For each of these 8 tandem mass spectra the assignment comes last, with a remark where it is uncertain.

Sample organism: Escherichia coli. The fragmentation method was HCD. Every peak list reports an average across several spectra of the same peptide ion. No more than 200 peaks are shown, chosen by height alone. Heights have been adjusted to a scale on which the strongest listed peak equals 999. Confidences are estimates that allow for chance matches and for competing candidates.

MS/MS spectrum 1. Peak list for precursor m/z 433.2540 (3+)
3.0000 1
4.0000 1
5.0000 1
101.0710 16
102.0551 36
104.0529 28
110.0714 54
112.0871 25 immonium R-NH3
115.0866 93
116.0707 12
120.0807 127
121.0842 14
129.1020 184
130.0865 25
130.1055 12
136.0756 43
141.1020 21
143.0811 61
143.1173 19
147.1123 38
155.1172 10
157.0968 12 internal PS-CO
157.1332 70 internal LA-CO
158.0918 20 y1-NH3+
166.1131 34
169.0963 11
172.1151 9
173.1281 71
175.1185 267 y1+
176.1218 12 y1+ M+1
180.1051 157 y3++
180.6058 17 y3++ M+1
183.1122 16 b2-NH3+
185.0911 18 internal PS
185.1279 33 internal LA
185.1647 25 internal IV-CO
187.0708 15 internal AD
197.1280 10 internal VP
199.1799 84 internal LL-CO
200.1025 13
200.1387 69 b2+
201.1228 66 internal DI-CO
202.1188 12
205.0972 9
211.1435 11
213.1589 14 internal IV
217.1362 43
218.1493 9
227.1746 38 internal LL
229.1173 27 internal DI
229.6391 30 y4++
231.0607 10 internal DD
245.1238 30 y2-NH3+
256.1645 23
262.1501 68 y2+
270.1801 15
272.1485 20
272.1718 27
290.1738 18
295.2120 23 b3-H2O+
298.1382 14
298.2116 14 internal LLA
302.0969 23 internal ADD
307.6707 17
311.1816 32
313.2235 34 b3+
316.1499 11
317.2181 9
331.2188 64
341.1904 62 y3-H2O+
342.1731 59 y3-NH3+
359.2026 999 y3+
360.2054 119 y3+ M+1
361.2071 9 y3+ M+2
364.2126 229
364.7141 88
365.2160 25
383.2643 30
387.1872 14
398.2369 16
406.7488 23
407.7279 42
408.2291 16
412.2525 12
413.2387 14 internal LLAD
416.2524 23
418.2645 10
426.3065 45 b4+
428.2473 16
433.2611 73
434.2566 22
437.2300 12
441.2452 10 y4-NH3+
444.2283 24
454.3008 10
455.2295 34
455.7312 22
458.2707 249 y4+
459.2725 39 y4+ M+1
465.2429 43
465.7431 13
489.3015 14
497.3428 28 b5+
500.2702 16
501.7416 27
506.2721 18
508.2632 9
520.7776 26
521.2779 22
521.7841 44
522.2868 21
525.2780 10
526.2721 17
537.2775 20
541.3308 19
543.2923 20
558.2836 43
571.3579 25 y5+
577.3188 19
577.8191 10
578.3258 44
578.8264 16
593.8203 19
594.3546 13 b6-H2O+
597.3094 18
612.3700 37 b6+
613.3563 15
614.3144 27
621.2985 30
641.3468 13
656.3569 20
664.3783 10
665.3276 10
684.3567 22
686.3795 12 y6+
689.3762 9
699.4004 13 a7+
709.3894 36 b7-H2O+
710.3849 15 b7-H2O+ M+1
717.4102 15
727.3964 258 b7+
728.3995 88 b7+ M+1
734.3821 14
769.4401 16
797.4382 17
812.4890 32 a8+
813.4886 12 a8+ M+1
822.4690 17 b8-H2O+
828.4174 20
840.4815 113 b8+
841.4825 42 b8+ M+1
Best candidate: AKLLADDIVPSR (prob. 0.99)
Intensity explained: 56%

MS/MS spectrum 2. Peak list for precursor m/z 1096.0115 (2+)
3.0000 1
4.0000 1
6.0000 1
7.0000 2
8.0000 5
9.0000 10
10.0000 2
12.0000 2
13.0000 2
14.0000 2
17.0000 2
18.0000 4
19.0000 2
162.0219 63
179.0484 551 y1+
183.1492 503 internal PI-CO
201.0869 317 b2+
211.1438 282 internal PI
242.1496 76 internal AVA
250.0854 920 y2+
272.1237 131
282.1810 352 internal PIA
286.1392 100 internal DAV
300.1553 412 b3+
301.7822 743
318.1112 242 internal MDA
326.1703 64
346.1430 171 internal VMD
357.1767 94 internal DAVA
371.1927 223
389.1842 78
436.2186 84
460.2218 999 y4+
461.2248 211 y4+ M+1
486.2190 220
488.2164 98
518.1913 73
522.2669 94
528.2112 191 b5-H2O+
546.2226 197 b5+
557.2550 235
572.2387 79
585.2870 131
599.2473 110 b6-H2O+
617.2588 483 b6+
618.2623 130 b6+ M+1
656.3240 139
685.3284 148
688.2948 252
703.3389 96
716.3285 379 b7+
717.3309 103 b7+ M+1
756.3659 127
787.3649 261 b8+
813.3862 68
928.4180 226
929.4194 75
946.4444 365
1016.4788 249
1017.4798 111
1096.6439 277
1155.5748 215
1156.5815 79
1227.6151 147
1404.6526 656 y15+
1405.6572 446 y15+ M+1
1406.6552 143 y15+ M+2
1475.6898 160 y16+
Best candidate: AEVMDAVAPGGLGGTYAGNPIAC(+57.02) (prob. 0.90)
Intensity explained: 63%

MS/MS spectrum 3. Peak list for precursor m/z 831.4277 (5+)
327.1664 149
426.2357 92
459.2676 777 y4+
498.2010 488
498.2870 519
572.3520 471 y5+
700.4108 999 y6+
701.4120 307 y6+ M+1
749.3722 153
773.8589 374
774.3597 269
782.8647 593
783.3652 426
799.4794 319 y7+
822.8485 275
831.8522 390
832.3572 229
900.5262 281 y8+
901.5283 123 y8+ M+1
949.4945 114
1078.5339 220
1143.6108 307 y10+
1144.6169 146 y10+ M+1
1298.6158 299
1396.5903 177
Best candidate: AALAAATTVNGGTVHFKGEVVNAAC(+57.02)AVDAGSVDQTVQLGQVR (prob. 0.60)

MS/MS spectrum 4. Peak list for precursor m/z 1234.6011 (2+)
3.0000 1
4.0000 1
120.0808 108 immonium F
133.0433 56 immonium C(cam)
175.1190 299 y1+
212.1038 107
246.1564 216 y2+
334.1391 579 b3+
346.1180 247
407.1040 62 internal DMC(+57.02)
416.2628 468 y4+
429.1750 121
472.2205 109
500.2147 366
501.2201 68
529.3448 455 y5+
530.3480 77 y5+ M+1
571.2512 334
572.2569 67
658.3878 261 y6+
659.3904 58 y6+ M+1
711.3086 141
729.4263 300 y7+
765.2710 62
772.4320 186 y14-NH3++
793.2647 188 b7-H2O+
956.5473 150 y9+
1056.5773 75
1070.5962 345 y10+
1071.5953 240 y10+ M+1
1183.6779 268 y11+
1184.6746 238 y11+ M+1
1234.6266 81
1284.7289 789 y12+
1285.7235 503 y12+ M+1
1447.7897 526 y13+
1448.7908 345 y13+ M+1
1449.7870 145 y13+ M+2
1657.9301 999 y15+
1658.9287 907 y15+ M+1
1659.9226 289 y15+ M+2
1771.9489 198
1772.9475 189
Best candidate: AFDMC(+57.02)AN(+0.98)PLYTLNNLAELGIAR (prob. 0.99)
Intensity explained: 81%

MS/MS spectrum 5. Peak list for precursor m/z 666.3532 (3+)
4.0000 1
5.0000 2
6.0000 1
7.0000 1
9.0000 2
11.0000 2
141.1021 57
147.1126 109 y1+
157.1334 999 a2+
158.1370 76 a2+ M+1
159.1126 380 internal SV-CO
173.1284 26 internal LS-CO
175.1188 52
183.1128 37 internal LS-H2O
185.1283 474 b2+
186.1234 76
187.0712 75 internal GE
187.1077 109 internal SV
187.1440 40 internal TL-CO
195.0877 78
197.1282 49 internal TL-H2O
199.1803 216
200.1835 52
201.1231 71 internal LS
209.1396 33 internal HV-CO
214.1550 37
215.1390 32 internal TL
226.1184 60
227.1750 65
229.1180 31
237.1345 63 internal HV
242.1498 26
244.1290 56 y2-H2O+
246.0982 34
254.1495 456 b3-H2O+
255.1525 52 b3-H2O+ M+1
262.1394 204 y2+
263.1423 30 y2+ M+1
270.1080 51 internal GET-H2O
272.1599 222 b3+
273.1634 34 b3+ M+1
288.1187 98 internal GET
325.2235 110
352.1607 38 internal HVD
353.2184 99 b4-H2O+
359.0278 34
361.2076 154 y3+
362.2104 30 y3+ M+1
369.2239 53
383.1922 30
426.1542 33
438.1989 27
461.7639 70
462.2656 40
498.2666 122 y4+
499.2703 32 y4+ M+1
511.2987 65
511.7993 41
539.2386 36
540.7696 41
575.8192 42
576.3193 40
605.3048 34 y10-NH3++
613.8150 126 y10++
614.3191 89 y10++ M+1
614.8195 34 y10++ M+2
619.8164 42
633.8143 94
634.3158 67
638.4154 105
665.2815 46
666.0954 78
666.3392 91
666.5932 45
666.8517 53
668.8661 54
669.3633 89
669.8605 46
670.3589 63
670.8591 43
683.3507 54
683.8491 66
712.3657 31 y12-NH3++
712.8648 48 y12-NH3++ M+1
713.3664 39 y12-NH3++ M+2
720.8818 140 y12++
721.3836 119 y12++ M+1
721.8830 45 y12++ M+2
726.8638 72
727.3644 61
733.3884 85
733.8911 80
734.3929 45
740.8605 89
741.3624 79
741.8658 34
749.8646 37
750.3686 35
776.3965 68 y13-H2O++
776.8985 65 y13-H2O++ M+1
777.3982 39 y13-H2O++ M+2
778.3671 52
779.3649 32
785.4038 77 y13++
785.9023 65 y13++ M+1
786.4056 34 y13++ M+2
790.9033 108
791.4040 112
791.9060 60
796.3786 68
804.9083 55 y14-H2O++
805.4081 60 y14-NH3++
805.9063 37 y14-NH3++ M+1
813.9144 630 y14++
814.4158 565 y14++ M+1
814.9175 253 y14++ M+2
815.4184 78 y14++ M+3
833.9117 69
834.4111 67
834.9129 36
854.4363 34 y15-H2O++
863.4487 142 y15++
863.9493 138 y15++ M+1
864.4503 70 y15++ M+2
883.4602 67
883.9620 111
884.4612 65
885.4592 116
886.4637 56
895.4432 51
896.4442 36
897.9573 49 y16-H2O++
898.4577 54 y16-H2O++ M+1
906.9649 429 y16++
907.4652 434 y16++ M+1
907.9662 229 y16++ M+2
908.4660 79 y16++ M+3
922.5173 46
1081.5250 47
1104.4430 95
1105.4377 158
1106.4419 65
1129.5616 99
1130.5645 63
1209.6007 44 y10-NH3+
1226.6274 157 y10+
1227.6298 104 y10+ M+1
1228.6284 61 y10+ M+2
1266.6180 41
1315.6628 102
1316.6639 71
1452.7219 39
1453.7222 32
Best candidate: ALSVGETLPAREFQHVDK (prob. 0.99)
Intensity explained: 64%

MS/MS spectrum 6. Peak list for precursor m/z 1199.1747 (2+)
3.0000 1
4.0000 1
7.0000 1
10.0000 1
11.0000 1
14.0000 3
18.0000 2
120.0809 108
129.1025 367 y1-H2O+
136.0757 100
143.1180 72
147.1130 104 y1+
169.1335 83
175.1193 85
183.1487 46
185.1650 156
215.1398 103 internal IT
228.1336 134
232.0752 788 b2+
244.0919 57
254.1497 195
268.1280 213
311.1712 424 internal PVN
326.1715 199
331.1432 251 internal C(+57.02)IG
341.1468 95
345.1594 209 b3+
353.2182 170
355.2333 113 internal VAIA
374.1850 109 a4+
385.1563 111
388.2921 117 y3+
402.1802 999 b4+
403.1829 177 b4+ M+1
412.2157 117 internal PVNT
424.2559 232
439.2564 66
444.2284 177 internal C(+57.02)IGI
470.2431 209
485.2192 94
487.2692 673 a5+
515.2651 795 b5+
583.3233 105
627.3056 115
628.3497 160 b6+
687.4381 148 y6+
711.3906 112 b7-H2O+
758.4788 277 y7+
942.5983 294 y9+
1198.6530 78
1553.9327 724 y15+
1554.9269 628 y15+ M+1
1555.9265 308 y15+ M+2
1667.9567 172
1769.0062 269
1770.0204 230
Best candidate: AC(+57.02)IGIITN(+0.98)PVNTTVAIAAEVLKK (prob. 0.98)
Intensity explained: 71%

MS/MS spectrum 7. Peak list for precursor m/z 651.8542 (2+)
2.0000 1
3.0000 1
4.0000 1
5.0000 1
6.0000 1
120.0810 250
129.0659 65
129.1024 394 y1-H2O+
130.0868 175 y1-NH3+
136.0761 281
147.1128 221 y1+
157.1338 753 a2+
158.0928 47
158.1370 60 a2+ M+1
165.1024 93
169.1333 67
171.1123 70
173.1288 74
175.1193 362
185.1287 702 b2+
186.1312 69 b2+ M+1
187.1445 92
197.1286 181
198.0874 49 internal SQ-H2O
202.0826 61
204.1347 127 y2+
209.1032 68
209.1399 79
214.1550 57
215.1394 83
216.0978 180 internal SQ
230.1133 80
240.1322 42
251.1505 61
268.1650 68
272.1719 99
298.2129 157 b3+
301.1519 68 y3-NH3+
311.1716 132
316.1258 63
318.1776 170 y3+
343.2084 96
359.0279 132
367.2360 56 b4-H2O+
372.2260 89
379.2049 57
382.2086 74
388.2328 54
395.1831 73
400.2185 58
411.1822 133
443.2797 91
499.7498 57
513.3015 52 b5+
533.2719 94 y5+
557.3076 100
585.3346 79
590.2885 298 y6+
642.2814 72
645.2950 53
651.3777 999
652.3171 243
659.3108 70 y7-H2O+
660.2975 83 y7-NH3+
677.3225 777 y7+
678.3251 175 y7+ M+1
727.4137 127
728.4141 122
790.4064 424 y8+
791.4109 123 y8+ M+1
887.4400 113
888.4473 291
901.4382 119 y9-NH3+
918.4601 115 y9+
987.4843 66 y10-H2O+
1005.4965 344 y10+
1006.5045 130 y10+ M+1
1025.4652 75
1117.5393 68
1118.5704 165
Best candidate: AILSQISGSQNGK (prob. 0.99)
Intensity explained: 51%

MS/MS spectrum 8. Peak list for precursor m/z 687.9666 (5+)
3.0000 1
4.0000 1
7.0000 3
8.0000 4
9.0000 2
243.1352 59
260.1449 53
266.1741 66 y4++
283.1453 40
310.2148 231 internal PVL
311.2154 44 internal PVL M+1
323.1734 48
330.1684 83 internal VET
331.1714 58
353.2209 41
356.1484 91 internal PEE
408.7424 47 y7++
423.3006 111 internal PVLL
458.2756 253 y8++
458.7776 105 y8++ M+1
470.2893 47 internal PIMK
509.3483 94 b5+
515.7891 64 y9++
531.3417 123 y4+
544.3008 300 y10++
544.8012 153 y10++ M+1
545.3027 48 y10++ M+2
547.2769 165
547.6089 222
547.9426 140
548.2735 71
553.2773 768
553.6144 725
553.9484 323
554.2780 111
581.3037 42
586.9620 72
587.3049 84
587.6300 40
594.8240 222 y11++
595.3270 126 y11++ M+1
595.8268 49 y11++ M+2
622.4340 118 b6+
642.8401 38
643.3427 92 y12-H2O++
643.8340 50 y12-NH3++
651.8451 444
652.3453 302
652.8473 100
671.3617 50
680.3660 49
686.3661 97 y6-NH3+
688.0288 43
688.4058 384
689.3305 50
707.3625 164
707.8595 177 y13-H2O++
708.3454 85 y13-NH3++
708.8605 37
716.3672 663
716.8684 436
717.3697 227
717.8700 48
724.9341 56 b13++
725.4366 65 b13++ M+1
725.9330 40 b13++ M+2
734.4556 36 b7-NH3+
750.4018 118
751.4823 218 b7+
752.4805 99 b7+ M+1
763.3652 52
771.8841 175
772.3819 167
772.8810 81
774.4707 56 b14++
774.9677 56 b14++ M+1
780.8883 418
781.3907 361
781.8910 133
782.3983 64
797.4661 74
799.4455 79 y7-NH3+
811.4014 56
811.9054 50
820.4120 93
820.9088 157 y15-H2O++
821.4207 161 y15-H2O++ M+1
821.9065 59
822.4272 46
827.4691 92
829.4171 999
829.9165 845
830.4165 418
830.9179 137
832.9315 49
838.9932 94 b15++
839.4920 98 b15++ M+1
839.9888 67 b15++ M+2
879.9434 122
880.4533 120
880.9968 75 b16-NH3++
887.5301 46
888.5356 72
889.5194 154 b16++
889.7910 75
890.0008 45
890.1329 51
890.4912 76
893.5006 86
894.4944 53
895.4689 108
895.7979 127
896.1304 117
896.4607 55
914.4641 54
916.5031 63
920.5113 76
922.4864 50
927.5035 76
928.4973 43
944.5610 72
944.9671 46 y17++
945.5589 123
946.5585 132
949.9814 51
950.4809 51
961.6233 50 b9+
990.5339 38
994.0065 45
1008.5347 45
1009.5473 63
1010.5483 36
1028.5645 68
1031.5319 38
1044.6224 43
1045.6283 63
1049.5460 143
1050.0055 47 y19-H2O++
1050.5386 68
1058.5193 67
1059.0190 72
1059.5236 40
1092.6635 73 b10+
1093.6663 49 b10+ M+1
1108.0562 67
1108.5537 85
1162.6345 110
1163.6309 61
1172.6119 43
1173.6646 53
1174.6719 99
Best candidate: AKPVLLEPIMKVEVETPEEN(+0.98)TGDVIGDLSRR (prob. 0.99)
Intensity explained: 25%